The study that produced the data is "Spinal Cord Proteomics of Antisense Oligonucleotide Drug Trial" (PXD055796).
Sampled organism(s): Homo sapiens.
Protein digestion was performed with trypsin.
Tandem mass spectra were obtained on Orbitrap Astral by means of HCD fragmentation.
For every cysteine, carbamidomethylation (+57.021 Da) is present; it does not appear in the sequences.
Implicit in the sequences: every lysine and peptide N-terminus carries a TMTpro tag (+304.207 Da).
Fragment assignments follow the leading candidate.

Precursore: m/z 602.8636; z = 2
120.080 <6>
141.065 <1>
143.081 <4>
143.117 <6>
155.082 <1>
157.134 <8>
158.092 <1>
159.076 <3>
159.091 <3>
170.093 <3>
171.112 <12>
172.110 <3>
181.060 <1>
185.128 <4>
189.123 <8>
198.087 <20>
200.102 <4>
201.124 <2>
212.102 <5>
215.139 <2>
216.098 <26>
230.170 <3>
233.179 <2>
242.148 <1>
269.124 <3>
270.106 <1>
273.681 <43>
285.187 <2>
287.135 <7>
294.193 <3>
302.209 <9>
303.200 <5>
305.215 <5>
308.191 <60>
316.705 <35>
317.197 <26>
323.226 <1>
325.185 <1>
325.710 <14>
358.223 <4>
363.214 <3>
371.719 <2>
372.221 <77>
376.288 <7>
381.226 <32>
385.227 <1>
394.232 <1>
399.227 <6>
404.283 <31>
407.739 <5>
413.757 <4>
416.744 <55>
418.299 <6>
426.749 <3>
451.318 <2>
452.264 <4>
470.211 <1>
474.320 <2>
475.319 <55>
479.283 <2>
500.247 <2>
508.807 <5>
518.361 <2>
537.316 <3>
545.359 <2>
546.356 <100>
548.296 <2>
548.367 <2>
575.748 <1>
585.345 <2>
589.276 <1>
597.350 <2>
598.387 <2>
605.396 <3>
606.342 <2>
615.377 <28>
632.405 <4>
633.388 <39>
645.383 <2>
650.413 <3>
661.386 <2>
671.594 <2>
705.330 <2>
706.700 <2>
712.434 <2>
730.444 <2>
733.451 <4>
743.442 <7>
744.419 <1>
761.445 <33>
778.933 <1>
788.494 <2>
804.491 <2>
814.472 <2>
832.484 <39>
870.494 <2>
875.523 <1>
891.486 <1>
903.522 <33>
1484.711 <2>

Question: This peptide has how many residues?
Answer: A total of 10 residues.

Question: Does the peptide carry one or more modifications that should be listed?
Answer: No, none to report.

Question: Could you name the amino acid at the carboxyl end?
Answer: Leucine or isoleucine (L/I).

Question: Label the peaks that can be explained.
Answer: 546.356 (b3), 475.319 (b2), 832.484 (b6), 633.388 (b4), 761.445 (b5), 903.522 (b7), 404.283 (b1), 615.377 (b4-H2O), 171.112 (y2-H2O), 302.209 (y3), 189.123 (y2), 376.288 (a1), 287.135 (internal-ASQ), 743.442 (b5-H2O), 305.215 (intact tag), 733.451 (a5), 605.396 (a4), 269.124 (internal-ASQ-H2O), 804.491 (a6), 518.361 (a3), 814.472 (b6-H2O), 242.148 (internal-ALG), 875.523 (a7), 744.419 (b5-NH3)

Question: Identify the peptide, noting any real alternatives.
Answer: VAASQAALGL
Probability correct: 99%
Close rivals: none close

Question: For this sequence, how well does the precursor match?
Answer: Using the theoretical m/z of 602.8647, one obtains an error of -1.8 ppm.

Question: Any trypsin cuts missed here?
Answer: Zero missed sites.

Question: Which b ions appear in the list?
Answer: b1, b2, b3, b4, b5, b6 and b7.

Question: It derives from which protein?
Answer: Albumin (ALB, P02768), residues 600 to 609.